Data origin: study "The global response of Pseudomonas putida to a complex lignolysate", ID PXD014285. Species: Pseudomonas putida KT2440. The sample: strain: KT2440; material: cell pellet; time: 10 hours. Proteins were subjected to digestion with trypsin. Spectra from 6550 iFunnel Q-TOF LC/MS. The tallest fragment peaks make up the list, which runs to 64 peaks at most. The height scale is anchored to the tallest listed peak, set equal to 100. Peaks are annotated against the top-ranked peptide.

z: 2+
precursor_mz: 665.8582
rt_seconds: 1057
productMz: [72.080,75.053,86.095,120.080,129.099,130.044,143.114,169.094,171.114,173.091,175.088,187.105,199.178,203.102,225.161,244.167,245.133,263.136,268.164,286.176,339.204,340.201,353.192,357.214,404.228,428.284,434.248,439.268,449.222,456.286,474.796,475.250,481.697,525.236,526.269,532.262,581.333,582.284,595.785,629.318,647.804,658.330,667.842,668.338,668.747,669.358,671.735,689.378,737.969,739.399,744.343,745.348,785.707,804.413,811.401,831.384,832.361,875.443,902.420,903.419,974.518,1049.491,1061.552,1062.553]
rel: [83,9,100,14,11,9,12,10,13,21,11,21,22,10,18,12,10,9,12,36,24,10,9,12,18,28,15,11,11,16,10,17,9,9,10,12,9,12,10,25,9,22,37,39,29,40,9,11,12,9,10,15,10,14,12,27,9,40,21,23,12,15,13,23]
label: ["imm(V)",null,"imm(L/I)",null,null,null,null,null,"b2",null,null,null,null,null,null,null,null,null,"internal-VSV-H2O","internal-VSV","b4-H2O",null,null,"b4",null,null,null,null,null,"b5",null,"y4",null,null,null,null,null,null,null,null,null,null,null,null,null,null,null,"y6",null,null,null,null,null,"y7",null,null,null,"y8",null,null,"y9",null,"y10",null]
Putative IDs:
* LGVSVADLTAEQK, 0.99
PTMs: none; Elemental formula: C57H99N15O21; Share of listed intensity explained: 34%; Source protein: Probable periplasmic serine endoprotease DegP-like (Pput_4291, A5W8F5); Position in protein: 389-401; Measured neutral mass: 1329.702 Da; Stretches of unproven order: L1-G2, L8-T9, A10-K13